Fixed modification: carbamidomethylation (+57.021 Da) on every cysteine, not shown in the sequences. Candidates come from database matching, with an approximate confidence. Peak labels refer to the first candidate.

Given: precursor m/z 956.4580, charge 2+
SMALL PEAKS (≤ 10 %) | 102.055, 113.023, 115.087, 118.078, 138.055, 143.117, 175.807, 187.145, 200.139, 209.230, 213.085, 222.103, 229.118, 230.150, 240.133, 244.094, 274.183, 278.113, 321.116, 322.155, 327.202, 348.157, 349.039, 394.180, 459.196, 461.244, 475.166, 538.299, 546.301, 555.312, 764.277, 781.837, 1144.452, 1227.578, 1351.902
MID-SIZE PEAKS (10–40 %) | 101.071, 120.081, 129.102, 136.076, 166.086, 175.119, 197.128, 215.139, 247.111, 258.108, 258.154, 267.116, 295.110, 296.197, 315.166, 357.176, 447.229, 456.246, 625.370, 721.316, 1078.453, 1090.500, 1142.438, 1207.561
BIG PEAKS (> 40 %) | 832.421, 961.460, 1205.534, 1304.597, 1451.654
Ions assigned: 175.119 is y1, 447.229 is y4, 546.301 is y5, 832.421 is y8, 961.460 is y9, 1090.500 is y10, 1205.534 is y11, 1304.597 is y12, 1451.654 is y13, 215.139 is b2, 461.244 is b4, 197.128 is b2-H2O, 296.197 is b3-H2O, 187.145 is a2, 247.111 is internal VM[Oxidation], 267.116 is internal M[Oxidation]F-CO, 295.110 is internal M[Oxidation]F, 348.157 is internal TVM[Oxidation], 394.180 is internal VM[Oxidation]F, 101.071 is immonium Q, 102.055 is immonium E, 120.081 is immonium F
Proposed peptides:
  LTVM[Oxidation]FVDEEGQTVSGQR 99%
Modifications: oxidation on M4
Chemical formula: C80H130N22O30S
Monoisotopic mass: 1910.9044 Da
Explained intensity: 55%
Bond coverage: 10 of 16
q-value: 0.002
Protein match: Glycosyl hydrolase family 32 N-terminal domain-containing protein (D9Q98_000488, A0A9D4TYH1)
Species: Chlorella vulgaris
Measured neutral mass: 1910.901 Da
Order taken from the database: L1-T2, V3-M4, G10-T12, S14-Q16

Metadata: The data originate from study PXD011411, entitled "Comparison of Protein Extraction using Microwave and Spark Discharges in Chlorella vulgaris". The biological source of the sample is Chlorella vulgaris. Recorded for this sample: material: whole cells; treatment: spark discharge; extract: pellet; time: directly processed. Digestion of the proteins employed trypsin. The mass spectrometer used was Q Exactive, with HCD as the fragmentation method.